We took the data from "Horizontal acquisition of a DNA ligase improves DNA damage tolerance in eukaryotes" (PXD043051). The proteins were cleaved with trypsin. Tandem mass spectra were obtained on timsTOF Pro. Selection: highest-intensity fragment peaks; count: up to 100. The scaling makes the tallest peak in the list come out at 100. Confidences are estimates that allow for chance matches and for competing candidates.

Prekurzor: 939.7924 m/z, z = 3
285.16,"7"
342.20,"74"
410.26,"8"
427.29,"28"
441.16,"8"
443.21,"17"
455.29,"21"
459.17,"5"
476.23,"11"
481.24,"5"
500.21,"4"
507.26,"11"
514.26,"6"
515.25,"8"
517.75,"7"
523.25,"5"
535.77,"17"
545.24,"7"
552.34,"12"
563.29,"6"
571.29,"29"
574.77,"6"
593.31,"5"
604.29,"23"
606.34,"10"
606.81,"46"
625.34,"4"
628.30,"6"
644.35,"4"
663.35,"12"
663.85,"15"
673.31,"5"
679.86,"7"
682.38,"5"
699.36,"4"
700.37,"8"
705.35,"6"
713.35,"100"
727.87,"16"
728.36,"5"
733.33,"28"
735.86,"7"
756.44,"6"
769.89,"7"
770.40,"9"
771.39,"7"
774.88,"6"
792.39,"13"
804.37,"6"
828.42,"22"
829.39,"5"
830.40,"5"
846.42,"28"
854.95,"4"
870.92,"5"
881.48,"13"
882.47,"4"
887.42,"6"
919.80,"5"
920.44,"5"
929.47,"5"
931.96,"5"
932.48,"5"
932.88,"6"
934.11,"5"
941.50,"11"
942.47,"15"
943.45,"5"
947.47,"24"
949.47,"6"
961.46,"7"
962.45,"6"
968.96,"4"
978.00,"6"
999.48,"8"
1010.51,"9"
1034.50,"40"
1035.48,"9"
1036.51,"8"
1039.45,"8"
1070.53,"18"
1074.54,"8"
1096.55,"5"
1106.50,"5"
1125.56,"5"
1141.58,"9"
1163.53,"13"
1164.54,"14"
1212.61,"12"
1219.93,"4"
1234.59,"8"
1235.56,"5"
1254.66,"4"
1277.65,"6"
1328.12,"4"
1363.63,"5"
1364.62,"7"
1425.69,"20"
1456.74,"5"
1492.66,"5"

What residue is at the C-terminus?
K (lysine).

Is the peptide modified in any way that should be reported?
No, there is none to report.

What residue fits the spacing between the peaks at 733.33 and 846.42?
Subtraction gives 113.09, which matches the residue mass of leucine or isoleucine (L/I) (113.08).

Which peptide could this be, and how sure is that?
AELEKEELQAALEEAESTLEQEEAK [0.99]

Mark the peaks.
b4 443.21, EEAE internal 459.17, y4 476.23, y9²⁺ 517.75, b9²⁺ 535.77, b10²⁺ 571.29, y5 604.29, b11²⁺ 606.81, b12²⁺ 663.35, b12²⁺ M+1 663.85, y12-H2O²⁺ 673.31, b13²⁺ 727.87, y6 733.33, b14²⁺ 792.39, y7-H2O 828.42, b7 829.39, y15-NH3²⁺ 830.40, y7 846.42, y8-H2O 929.47, precursor-NH3³⁺ 934.11, b8 942.47, y8 947.47, y9 1034.50, b9 1070.53, b10 1141.58, y10 1163.53, y10 M+1 1164.54, b11 1212.61, y11 1234.59, y12 1363.63, y12 M+1 1364.62, y13 1492.66
Probably co-isolated: IIDIPGFNEFQVGQFR/2 at m/z 940.49, with b3 342.20, b4 455.29, b5 552.34, y5 606.34, y12 1425.69